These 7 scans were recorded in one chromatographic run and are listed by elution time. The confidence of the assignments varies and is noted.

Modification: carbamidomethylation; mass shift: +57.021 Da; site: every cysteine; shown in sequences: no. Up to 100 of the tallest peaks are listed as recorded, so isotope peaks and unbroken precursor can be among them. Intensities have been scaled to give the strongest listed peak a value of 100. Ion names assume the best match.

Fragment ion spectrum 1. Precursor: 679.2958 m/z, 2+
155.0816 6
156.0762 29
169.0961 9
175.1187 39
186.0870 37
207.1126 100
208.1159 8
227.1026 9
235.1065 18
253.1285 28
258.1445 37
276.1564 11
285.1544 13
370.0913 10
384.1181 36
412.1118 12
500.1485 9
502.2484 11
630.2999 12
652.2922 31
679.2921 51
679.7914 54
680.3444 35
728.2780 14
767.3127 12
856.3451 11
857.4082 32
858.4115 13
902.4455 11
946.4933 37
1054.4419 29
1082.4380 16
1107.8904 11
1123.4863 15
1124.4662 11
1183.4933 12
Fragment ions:
276.1564 → y2+
502.2484 → y4+
630.2999 → y6+
767.3127 → y7+
1123.4863 → y10+
235.1065 → b2+
728.2780 → b6+
856.3451 → b8+
1082.4380 → b10+
258.1445 → y2-H2O+
207.1126 → a2+
1054.4419 → a10+
679.2921 → precursor++
208.1159 → a2+ 13C
679.7914 → precursor++ 13C
Ranking:
1. AYDQIDGAPEEK and a sodium ion in place of a proton (+21.982 Da), position not fixed by the fragments, probability 0.40

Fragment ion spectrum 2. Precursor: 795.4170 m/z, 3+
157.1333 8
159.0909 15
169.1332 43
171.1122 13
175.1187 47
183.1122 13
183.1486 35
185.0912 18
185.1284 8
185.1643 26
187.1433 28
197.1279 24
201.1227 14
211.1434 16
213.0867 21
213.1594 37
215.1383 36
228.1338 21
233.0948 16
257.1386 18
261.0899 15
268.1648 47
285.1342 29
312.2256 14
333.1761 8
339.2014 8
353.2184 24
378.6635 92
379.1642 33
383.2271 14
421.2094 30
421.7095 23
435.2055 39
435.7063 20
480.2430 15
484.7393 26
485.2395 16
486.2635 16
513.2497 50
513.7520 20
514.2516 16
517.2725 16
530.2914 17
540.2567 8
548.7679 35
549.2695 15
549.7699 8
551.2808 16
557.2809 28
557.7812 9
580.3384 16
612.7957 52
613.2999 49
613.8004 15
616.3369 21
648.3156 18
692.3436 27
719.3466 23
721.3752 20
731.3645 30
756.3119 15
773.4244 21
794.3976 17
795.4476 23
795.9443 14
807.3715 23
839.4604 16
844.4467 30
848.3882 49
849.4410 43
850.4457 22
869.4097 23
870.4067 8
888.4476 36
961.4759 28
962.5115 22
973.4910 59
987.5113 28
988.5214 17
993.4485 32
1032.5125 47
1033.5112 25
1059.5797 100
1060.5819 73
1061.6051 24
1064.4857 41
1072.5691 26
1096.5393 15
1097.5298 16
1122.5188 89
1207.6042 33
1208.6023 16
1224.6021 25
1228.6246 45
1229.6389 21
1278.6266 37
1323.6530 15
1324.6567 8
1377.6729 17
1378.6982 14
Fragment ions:
333.1761 → y3+
480.2430 → y4+
551.2808 → y5+
849.4410 → y9+
1059.5797 → y11+
530.2914 → y11++
285.1342 → b2+
756.3119 → b7+
378.6635 → b7++
869.4097 → b8+
435.2055 → b8++
484.7393 → b9++
513.2497 → b10++
1096.5393 → b11+
548.7679 → b11++
612.7957 → b12++
1323.6530 → b13+
257.1386 → a2+
228.1338 → VGA internal
268.1648 → PLG internal
339.2014 → PLGA internal
379.1642 → b7++ 13C
435.7063 → b8++ 13C
485.2395 → b9++ 13C
513.7520 → b10++ 13C
514.2516 → b10++ 13C2
549.2695 → b11++ 13C
549.7699 → b11++ 13C2
613.2999 → b12++ 13C
613.8004 → b12++ 13C2
850.4457 → y9+ 13C
870.4067 → b8+ 13C
1060.5819 → y11+ 13C
1324.6567 → b13+ 13C
Ranking:
1. HFYGGHGIVGAQVPLGAGLAFADK as its M+2 isotope, probability 0.99

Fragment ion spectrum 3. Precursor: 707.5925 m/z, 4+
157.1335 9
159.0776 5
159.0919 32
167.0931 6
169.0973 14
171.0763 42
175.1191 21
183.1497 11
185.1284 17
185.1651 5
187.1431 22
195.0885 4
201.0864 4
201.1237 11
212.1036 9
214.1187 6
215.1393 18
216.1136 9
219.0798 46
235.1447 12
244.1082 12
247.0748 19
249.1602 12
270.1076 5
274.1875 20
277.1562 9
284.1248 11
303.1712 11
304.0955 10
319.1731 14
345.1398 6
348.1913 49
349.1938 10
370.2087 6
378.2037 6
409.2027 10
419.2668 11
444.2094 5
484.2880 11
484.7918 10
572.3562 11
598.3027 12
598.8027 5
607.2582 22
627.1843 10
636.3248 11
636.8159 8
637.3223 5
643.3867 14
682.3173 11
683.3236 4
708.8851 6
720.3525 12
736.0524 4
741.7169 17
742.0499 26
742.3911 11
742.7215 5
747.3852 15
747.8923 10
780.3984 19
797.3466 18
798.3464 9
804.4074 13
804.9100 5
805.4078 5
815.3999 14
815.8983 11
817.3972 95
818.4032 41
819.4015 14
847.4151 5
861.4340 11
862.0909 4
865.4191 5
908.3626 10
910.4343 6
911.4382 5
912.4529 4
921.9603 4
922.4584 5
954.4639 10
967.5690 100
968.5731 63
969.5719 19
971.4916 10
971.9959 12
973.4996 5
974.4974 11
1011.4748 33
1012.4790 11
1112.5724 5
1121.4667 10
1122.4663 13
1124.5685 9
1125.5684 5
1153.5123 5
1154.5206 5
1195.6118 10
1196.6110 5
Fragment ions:
175.1191 → y1+
607.2582 → y6+
720.3525 → y7+
817.3972 → y8+
409.2027 → y8++
954.4639 → y9+
1011.4748 → y10+
1124.5685 → y11+
1195.6118 → y12+
598.3027 → y12++
747.3852 → y16++
804.4074 → y17++
247.0748 → b2+
304.0955 → b3+
627.1843 → b5+
908.3626 → b8+
1121.4667 → b10+
219.0798 → a2+
159.0919 → W immonium
598.8027 → y12++ 13C
747.8923 → y16++ 13C
804.9100 → y17++ 13C
805.4078 → y17++ 13C2
818.4032 → y8+ 13C
819.4015 → y8+ 13C2
1012.4790 → y10+ 13C
1122.4663 → b10+ 13C
1125.5684 → y11+ 13C
1196.6110 → y12+ 13C
Ranking:
1. DMGWDPAIVNVNGGAIAIGHPIGASGCR + a sodium ion in place of a proton (+21.982 Da) (site open), probability 0.90

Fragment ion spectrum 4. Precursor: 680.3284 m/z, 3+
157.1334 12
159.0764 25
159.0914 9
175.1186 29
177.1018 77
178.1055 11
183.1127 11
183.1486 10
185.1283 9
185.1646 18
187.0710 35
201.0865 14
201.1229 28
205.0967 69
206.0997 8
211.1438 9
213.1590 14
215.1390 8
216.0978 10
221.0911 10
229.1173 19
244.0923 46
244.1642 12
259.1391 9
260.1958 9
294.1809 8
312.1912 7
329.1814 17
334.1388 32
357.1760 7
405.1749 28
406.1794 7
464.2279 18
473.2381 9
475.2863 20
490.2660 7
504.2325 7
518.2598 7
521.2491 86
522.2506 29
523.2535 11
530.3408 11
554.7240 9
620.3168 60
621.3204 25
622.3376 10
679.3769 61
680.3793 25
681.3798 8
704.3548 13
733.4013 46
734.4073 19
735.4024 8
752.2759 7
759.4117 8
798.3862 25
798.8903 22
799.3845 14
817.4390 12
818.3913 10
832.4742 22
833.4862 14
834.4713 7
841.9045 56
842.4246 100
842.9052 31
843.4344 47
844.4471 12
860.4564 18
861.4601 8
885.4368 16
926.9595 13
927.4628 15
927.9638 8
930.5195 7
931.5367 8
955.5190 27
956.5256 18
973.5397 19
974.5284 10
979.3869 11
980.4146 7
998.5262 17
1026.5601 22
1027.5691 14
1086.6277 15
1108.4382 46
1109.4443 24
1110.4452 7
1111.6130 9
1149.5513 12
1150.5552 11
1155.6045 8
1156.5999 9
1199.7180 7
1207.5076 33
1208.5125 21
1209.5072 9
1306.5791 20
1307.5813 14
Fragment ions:
175.1186 → y1+
464.2279 → y4+
521.2491 → y5+
620.3168 → y6+
733.4013 → y7+
832.4742 → y8+
931.5367 → y9+
798.3862 → y15++
841.9045 → y16++
926.9595 → y18++
187.0710 → b2+
244.0923 → b3+
357.1760 → b4+
979.3869 → b10+
1108.4382 → b11+
1207.5076 → b12+
1306.5791 → b13+
259.1391 → y2-NH3+
159.0764 → a2+
216.0978 → a3+
329.1814 → a4+
522.2506 → y5+ 13C
523.2535 → y5+ 13C2
621.3204 → y6+ 13C
734.4073 → y7+ 13C
798.8903 → y15++ 13C
927.4628 → y18++ 13C
927.9638 → y18++ 13C2
1109.4443 → b11+ 13C
1110.4452 → b11+ 13C2
1208.5125 → b12+ 13C
1209.5072 → b12+ 13C2
1307.5813 → b13+ 13C
Ranking:
1. DAGISPSDVDEVVLVGGMTR with a sodium ion in place of a proton (+21.982 Da); the site is not settled, probability 0.90

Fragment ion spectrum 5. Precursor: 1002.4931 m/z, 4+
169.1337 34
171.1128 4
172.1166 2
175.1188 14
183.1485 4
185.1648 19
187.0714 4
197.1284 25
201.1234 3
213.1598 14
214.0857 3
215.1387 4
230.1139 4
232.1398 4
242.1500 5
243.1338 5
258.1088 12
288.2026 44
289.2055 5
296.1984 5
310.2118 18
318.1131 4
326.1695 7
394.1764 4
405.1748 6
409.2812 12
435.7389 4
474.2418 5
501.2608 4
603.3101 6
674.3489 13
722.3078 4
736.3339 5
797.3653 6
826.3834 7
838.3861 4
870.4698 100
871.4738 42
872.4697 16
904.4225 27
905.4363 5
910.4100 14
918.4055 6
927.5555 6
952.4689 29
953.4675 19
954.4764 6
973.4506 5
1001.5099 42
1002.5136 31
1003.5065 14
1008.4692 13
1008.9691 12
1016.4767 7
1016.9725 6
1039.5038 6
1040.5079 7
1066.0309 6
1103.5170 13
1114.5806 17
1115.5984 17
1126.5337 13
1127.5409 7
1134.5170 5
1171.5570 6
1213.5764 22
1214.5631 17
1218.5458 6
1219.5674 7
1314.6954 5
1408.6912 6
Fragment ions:
175.1188 → y1+
288.2026 → y2+
603.3101 → y5+
674.3489 → y6+
870.4698 → y8+
435.7389 → y8++
501.2608 → y9++
1114.5806 → y10+
1408.6912 → y12+
213.1598 → b2+
310.2118 → b3+
409.2812 → b4+
952.4689 → b18++
185.1648 → a2+
169.1337 → PV-CO internal
171.1128 → VA internal
187.0714 → GE internal
197.1284 → PV internal
230.1139 → QE-CO internal
242.1500 → IQ internal
258.1088 → QE internal
326.1695 → PID internal
405.1748 → QEF internal
289.2055 → y2+ 13C
871.4738 → y8+ 13C
872.4697 → y8+ 13C2
Ranking:
1. VLPVPMMNIIN[Deamidated]GGEHADNPIDIQEFM[Oxidation]IMPVAAEDIR, probability 0.40
2. VLPVPMMNIINGGEHADNPIDIQEFM[Oxidation]IMPVAAEDIR as its M+1 isotope, probability 0.20
3. VLPVPMMN[Deamidated]IINGGEHADNPIDIQEFM[Oxidation]IMPVAAEDIR, probability 0.10
4. VLPVPMMNIINGGEHADN[Deamidated]PIDIQEFM[Oxidation]IMPVAAEDIR, probability 0.05
A deamidated peptide is hard to tell from a heavier isotope of the unmodified one.

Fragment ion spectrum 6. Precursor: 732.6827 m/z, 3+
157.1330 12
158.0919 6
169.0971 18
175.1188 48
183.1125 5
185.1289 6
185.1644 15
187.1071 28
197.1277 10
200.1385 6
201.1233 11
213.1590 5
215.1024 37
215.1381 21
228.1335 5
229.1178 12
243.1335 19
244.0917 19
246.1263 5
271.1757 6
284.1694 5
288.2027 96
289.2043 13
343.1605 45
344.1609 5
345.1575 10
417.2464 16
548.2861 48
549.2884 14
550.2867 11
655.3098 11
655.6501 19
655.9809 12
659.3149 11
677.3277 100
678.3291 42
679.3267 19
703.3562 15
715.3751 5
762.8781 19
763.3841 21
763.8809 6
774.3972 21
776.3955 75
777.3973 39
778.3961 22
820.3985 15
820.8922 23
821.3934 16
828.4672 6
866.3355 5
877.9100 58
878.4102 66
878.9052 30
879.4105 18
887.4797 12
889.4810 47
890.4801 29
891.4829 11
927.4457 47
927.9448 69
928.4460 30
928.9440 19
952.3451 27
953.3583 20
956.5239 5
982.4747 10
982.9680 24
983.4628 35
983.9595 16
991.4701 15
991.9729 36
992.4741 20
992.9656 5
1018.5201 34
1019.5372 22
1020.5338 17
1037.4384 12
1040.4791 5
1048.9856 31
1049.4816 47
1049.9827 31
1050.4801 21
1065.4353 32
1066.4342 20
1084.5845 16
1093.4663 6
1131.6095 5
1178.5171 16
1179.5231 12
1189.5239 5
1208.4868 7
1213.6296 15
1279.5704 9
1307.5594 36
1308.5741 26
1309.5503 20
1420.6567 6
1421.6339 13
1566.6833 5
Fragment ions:
175.1188 → y1+
288.2027 → y2+
417.2464 → y3+
548.2861 → y4+
677.3277 → y5+
776.3955 → y6+
889.4810 → y7+
1018.5201 → y8+
1131.6095 → y9+
762.8781 → y12++
820.3985 → y13++
877.9100 → y14++
927.4457 → y15++
991.4701 → y16++
1048.9856 → y17++
215.1024 → b2+
343.1605 → b3+
952.3451 → b8+
1065.4353 → b9+
1178.5171 → b10+
1307.5594 → b11+
158.0919 → y1-NH3+
271.1757 → y2-NH3+
659.3149 → y5-H2O+
982.4747 → y16-H2O++
982.9680 → y16-NH3++
1040.4791 → y17-NH3++
187.1071 → a2+
1037.4384 → a9+
1279.5704 → a11+
185.1644 → LV-CO internal
200.1385 → QV-CO internal
201.1233 → VE-CO internal
213.1590 → LV internal
215.1381 → EL-CO internal
228.1335 → QV internal
229.1178 → VE internal
243.1335 → EL internal
244.0917 → DQ internal
289.2043 → y2+ 13C
344.1609 → b3+ 13C
549.2884 → y4+ 13C
678.3291 → y5+ 13C
679.3267 → y5+ 13C2
763.3841 → y12++ 13C
763.8809 → y12++ 13C2
777.3973 → y6+ 13C
778.3961 → y6+ 13C2
878.4102 → y14++ 13C
878.9052 → y14++ 13C2
879.4105 → y14++ 13C3
890.4801 → y7+ 13C
891.4829 → y7+ 13C2
927.9448 → y15++ 13C
928.4460 → y15++ 13C2
928.9440 → y15++ 13C3
983.4628 → y16-NH3++ 13C
983.9595 → y16-NH3++ 13C2
1049.4816 → y17++ 13C
1049.9827 → y17++ 13C2
1050.4801 → y17++ 13C3
1066.4342 → b9+ 13C
1179.5231 → b10+ 13C
1308.5741 → b11+ 13C
Ranking:
1. VDQVDDEELLELVEMEIR + a sodium ion in place of a proton (+21.982 Da) (site open), probability 0.90

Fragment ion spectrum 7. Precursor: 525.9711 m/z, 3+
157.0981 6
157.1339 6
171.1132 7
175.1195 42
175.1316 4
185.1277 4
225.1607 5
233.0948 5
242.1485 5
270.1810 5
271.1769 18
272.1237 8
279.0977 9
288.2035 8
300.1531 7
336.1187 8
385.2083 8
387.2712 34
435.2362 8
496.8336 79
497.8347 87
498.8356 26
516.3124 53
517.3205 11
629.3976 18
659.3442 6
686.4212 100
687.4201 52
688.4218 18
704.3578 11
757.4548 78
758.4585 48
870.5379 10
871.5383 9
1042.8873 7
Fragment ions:
175.1195 → y1+
288.2035 → y2+
387.2712 → y3+
516.3124 → y4+
629.3976 → y5+
686.4212 → y6+
757.4548 → y7+
870.5379 → y8+
279.0977 → b2+
336.1187 → b3+
704.3578 → b7+
271.1769 → y2-NH3+
157.0981 → GV internal
157.1339 → LA-CO internal
171.1132 → LG internal
185.1277 → LA internal
242.1485 → LAG internal
270.1810 → GVL internal
272.1237 → DGV internal
300.1531 → GLE internal
385.2083 → DGVL internal
517.3205 → y4+ 13C
687.4201 → y6+ 13C
688.4218 → y6+ 13C2
758.4585 → y7+ 13C
871.5383 → y8+ 13C
Ranking:
1. YDGVLGVLAGLEVIR as its M+2 isotope, probability 0.99

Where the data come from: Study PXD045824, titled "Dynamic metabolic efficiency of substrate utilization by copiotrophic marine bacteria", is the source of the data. Organisms in this study: Alteromonas macleodii and Ruegeria pomeroyi DSS-3. Conditions of this sample: strain: DSS-3; material: cells; medium: acetate. Enzymatic digestion was performed using trypsin. Run on Orbitrap Fusion.